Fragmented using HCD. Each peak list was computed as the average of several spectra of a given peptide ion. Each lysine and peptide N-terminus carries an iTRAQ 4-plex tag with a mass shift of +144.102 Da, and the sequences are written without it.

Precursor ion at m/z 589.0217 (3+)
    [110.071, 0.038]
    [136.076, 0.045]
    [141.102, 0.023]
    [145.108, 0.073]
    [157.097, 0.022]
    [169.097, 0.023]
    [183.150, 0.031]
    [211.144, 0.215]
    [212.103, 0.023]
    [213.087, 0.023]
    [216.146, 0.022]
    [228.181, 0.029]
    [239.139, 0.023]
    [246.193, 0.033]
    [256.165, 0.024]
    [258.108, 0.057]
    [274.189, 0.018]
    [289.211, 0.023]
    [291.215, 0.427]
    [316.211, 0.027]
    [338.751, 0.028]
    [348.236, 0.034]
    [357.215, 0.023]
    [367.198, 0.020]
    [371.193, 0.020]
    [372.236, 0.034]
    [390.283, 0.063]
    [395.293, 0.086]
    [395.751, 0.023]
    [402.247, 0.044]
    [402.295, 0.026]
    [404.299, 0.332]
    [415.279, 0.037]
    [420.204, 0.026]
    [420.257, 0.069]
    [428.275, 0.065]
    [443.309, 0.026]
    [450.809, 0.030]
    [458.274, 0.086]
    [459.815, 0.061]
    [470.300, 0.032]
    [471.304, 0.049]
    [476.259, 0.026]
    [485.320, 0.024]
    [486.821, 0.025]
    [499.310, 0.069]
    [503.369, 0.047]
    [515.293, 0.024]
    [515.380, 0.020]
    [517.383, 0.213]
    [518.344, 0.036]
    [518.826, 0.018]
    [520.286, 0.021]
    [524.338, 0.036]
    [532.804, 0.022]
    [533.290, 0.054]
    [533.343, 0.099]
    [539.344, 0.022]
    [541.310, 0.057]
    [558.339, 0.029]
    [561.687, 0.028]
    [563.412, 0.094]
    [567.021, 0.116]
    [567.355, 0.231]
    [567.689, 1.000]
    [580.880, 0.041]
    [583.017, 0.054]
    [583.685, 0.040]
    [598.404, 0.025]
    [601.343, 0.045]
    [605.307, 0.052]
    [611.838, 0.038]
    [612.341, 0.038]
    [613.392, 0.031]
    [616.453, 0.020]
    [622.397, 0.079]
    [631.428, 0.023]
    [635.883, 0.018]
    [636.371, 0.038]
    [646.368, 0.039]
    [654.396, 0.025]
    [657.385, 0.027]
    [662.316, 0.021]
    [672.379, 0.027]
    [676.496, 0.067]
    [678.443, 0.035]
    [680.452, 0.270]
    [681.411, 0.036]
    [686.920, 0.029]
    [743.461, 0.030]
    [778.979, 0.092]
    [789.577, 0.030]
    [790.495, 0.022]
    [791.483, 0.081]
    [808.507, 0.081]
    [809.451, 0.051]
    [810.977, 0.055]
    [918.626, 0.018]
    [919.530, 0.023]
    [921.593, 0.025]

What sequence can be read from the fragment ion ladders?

For precursor m/z 589.0217 and charge 3+: neutral mass 1764.043 Da.

For the y series, read from the C-terminus and start from water plus a proton (19.018):
y1 291.215: +272.197 = K(+144.10)
y2 563.412: +272.197 = K(+144.10)
y3 676.496: +113.084 = L/I
y4 789.577: +113.081 = L/I
y5 918.626: +129.049 = E
From the final y ion to the whole peptide (MH+): 846.42 = a gap (residues unknown)

Stepping through the b ions from the N-terminus, beginning from a proton (1.007):
b1 216.146: +215.139 = A with the terminal +144.10
b3 458.274: +242.128 = a gap that fits E + L/I (order open)
b4 605.307: +147.033 = M(+15.99)

Given the precursor mass, the b ion at 605.307 and the y ion at 918.626 break bonds that are 242.12 apart: a gap that fits E + L/I (order open)

What the steps support is A<242.128>M[Oxidation]<242.12>ELLKK; they leave the rest open. Read L as L or I.

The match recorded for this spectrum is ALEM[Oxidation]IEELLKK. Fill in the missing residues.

242.128 Da is LE, whose residues add up to 242.127.
242.12 Da is IE, whose residues add up to 242.127.
The whole peptide comes to 1764.043 Da, against 1764.043 measured.

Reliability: almost certain, 99%
Interpreted peaks: 291.215 y(1)+, 563.412 y(2)+, 676.496 y(3)+, 338.751 y(3)++, 789.577 y(4)+, 395.293 y(4)++, 918.626 y(5)+, 459.815 y(5)++, 524.338 y(6)++, 580.880 y(7)++, 654.396 y(8)++, 216.146 b(1)+, 458.274 b(3)+, 605.307 b(4)+, 274.189 y(1)-NH3+, 450.809 y(5)-H2O++, 622.397 y(8)-CH4SO++, 541.310 b(4)-CH4SO+, 567.689 p-CH4SO+++, 583.017 p-H2O+++, 145.108 whole tag